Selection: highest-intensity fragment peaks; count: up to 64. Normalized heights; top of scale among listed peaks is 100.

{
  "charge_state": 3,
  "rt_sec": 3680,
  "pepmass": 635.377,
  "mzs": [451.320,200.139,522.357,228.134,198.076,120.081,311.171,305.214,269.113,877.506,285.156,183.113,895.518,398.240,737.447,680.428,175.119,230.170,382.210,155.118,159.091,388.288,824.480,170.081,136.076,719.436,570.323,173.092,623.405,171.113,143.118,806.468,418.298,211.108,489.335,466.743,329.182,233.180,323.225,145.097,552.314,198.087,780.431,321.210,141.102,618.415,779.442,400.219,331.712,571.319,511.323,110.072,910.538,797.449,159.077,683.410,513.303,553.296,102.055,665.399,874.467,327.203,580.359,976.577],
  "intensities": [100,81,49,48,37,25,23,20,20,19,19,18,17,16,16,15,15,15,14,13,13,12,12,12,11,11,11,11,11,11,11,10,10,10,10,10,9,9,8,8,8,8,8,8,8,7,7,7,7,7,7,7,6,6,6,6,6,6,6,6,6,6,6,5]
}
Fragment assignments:
| m/z | ion |
|---|---|
| 451.320 | y1 |
| 522.357 | y2 |
| 623.405 | y3 |
| 680.428 | y4 |
| 737.447 | y5 |
| 824.480 | y6 |
| 895.518 | y7 |
| 228.134 | b2 |
| 329.182 | b3 |
| 400.219 | b4 |
| 513.303 | b5 |
| 570.323 | b6 |
| 683.410 | b7 |
| 797.449 | b8 |
| 910.538 | b9 |
| 331.712 | y4-H2O++ |
| 719.436 | y5-H2O |
| 806.468 | y6-H2O |
| 877.506 | y7-H2O |
| 976.577 | y8-H2O |
| 211.108 | b2-NH3 |
| 311.171 | b3-H2O |
| 382.210 | b4-H2O |
| 552.314 | b6-H2O |
| 553.296 | b6-NH3 |
| 665.399 | b7-H2O |
| 779.442 | b8-H2O |
| 780.431 | b8-NH3 |
| 200.139 | a2 |
| 143.118 | internal LG-CO |
| 145.097 | internal TA-CO |
| 159.077 | internal AS |
| 171.113 | internal LG |
| 173.092 | internal TA |
| 285.156 | internal GLN |
| 327.203 | internal NLV |
| 398.240 | internal LGLN |
| 305.214 | whole tag |
Possible identities:
1. NLTALGLNLVASGGTAK[TMTpro] | confident
PTMs: a TMTpro tag on K17 | Calculated monoisotopic mass: 1903.1063 Da | Share of listed intensity explained: 68% | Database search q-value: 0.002 | Protein: Bifunctional purine biosynthesis protein ATIC (ATIC, P31939) | Protein's organism: Homo sapiens | Order not shown by the fragments: N1-L2

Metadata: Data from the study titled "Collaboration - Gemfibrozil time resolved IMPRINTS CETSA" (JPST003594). Sample origin: Homo sapiens. Recorded for this sample: strain: PC3; fraction: 17. Proteins were proteolysed with trypsin. MS instrument: Q Exactive | fragmentation: HCD.